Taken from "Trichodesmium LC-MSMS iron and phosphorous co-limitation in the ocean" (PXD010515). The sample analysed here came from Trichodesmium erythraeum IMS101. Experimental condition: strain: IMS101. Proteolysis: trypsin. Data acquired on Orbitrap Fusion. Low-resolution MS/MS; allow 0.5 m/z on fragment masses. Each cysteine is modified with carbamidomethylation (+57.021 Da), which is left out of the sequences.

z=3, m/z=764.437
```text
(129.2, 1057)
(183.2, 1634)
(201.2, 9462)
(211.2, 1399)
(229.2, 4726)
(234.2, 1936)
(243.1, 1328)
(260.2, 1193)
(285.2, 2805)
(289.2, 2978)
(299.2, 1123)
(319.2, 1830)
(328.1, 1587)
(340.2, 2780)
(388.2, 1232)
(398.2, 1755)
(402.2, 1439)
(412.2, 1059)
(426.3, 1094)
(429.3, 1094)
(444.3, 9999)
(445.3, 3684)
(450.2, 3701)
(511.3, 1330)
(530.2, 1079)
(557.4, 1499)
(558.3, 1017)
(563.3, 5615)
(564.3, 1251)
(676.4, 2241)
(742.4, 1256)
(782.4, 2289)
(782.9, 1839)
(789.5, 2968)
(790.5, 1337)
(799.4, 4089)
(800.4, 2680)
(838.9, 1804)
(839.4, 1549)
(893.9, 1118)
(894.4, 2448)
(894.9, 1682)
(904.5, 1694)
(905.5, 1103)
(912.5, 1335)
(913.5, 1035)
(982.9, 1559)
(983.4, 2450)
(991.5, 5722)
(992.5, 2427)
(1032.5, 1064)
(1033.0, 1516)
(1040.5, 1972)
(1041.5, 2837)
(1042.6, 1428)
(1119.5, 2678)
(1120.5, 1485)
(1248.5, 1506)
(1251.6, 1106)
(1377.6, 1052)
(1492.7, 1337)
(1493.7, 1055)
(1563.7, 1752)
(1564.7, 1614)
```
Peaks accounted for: 444.3: y(4), 799.4: y(8), 445.3: y(4) iso1, 1041.5: y(10), 285.2: b(3), 800.4: y(8) iso1, 1040.5: b(11), 234.2: y(2), 398.2: b(4), 557.4: y(5), 1042.6: y(10) iso1, 912.5: y(9), 511.3: b(5), 742.4: y(7), 1251.6: y(12), 426.3: y(4)-H2O, 129.2: a(2) or y(1)-H2O
First choice: VGQLITSGVNAPLEIGNALPLSK (near certain, 99%)
Matched intensity: 30%
Cleavages seen: 11 of 22
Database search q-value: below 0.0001
Protein: Large ribosomal subunit protein uL2 (rplB, Q110B0)
Position in protein: 112-134
Neutral mass: 2290.289 Da
Order not fixed by the main ion series: V1-Q3, T6-A11, P12-L13, N17-A18, P20-L21, S22-K23